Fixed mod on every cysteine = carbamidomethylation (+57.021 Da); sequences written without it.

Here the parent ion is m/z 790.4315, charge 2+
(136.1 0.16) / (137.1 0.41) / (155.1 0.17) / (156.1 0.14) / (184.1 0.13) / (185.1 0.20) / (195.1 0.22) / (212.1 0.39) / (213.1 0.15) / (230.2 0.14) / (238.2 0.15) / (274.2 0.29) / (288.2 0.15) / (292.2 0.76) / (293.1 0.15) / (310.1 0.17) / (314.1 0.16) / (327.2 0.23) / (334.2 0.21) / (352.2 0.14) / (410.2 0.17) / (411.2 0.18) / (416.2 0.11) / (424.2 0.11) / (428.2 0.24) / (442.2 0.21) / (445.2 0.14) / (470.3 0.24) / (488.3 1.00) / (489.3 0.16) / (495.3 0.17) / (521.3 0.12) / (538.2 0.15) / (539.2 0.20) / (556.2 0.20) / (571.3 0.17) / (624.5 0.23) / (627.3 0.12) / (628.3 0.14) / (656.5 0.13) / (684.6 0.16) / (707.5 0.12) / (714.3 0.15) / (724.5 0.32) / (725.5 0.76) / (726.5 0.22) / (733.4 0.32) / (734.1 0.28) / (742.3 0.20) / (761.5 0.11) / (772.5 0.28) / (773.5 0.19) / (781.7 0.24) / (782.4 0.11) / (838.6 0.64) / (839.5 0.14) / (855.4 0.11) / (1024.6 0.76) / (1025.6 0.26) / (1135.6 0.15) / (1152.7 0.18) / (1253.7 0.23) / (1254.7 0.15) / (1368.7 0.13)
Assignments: y(1) = 155.1, y(2) = 292.2, y(4) = 488.3, y(5) = 624.5, y(6) = 725.5, y(7) = 838.6, y(8) = 1024.6, y(9) = 1152.7, y(10) = 1253.7, y(10)^2+ = 627.3, y(11) = 1368.7, y(12)^2+ = 733.4, b(2) = 212.1, b(3) = 327.2, b(4) = 428.2, b(5) = 556.2, b(6) = 742.3, b(7) = 855.4, y(1)-H2O = 137.1, y(2)-H2O = 274.2, y(4)-H2O = 470.3, y(6)-H2O = 707.5, y(9)-NH3 = 1135.6, b(2)-NH3 = 195.1, b(3)-NH3 = 310.1, b(4)-H2O = 410.2, b(4)-NH3 = 411.2, b(5)-H2O = 538.2, b(5)-NH3 = 539.2, a(2) = 184.1, a(6) = 714.3, prec-H2O^2+ = 781.7, y(4) isotope = 489.3, y(6) isotope = 726.5, y(7) isotope = 839.5, y(8) isotope = 1025.6, y(10) isotope = 1254.7
Best hit: NPDTQWITK[+8.0142]PVHK[+8.0142]
Match confidence: 99%
Other possibilities: nothing close
PTMs: a heavy SILAC label on K9 and a heavy SILAC label on K13
Calculated mass: 1578.8489 Da
Precursor mass error: -0.3 ppm
Matched intensity: 70%
Protein: Large ribosomal subunit protein eL15 (RPL15, P61313)
Position in protein: 145-157
Order taken from the database: P10-V11

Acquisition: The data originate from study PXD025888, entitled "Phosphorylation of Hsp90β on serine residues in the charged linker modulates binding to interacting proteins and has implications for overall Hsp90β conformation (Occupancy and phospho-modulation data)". Sample: Homo sapiens. Acquired on Orbitrap Fusion. Fragments were measured at unit resolution, so match them within 0.5 m/z.